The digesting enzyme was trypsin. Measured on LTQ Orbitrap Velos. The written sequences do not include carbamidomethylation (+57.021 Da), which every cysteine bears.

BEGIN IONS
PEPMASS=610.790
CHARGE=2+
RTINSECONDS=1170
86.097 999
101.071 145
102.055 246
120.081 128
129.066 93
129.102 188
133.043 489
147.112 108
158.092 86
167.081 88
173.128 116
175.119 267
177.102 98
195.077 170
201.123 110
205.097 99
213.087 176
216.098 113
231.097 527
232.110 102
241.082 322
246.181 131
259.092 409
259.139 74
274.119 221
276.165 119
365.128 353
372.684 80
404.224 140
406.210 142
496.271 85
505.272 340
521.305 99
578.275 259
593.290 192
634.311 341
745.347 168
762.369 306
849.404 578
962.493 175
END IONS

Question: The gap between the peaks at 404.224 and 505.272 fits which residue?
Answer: The step is 101.048; threonine (T) has residue mass 101.048 and matches it.

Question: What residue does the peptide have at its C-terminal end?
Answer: Arginine, i.e. R.

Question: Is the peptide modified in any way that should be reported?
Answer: No, nothing to report.

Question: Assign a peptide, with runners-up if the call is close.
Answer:
- EELSQETQTR, 99%

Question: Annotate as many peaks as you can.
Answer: 86.097 imm(L/I) | 101.071 imm(Q) | 102.055 a1 | 158.092 y1-NH3 | 173.128 internal LS-CO | 175.119 y1 | 201.123 internal LS | 216.098 internal SQ | 231.097 a2 | 241.082 b2-H2O | 259.092 b2 | 259.139 y2-NH3 | 276.165 y2 | 372.684 y6-H2O^2 | 404.224 y3 | 505.272 y4 | 634.311 y5 | 745.347 y6-NH3 | 762.369 y6 | 849.404 y7 | 962.493 y8

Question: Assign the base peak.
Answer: The peak at m/z 86.097 is assigned to imm(L/I), which represents the immonium ion of leucine or isoleucine.

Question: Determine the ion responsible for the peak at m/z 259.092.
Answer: The peak at m/z 259.092 belongs to b2, i.e. the first 2 residues (EE), charge 1+.

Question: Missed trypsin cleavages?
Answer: No site was missed.

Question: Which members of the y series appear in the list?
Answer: y1, y2, y3, y4, y5, y6, y7 and y8.